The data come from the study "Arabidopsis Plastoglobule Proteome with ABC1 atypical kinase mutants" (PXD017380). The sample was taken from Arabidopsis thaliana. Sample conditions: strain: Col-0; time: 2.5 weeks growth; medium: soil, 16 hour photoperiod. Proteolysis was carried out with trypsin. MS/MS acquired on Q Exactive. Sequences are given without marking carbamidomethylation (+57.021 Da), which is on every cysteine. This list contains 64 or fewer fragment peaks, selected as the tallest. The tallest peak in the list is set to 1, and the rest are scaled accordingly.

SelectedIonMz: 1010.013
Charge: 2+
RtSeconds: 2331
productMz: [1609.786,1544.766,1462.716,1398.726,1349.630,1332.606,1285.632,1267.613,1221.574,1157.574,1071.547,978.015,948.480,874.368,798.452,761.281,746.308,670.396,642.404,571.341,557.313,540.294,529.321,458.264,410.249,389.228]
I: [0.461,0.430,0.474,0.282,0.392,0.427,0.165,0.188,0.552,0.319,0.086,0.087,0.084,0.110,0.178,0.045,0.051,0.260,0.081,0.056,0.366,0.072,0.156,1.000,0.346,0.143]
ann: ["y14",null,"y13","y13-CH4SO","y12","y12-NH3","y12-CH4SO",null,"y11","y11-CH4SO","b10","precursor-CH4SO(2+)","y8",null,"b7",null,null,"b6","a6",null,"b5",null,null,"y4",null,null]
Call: PALQFIQGTDEM[Oxidation]TIPDVK (90%)
Elemental formula: C89H143N21O30S
Calculated mass: 2018.0030 Da
Share of listed intensity explained: 77%
Backbone bonds with an ion: 6 of 17
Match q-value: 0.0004